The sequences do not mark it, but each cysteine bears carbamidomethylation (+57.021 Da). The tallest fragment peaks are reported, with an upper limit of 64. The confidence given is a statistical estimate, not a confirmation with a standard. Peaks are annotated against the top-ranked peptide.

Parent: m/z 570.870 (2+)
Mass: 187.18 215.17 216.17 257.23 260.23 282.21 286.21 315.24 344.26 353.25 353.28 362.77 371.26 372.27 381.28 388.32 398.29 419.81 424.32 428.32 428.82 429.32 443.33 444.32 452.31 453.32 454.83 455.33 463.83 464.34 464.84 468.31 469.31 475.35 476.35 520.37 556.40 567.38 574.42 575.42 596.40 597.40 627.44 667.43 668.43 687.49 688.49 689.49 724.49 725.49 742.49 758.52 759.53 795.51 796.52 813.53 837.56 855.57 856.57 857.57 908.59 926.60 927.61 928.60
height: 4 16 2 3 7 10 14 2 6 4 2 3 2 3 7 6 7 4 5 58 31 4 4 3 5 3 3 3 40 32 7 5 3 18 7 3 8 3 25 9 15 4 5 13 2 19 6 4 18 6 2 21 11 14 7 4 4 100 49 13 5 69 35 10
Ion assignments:
| m/z | ion |
|---|---|
| 187.18 | a(2) |
| 215.17 | b(2) |
| 260.23 | y(2) |
| 286.21 | b(3) |
| 344.26 | y(6)++ |
| 388.32 | y(3) |
| 428.32 | y(8)++ |
| 463.83 | y(9)++ |
| 475.35 | y(4) |
| 476.35 | y(4) M+1 |
| 520.37 | y(10)++ |
| 556.40 | y(5)-H2O |
| 567.38 | b(6) |
| 574.42 | y(5) |
| 575.42 | y(5) M+1 |
| 687.49 | y(6) |
| 688.49 | y(6) M+1 |
| 758.52 | y(7) |
| 759.53 | y(7) M+1 |
| 837.56 | y(8)-H2O |
| 855.57 | y(8) |
| 856.57 | y(8) M+1 |
| 908.59 | y(9)-H2O |
| 926.60 | y(9) |
| 927.61 | y(9) M+1 |
Peptide candidates:
#1 TIAPALVSKKL: 99%
Mods: none; Monoisotopic mass: 1139.7278 Da; Matched intensity: 66%; Bonds covered: 9 of 10; Taxon: Homo sapiens; Peptide ends: one end was not made by the enzyme

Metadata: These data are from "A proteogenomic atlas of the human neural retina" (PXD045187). Taxon: Homo sapiens. The digesting enzyme was chymotrypsin. Mass spectrometer: timsTOF Pro 2. Fragment m/z values are accurate only to about 0.5.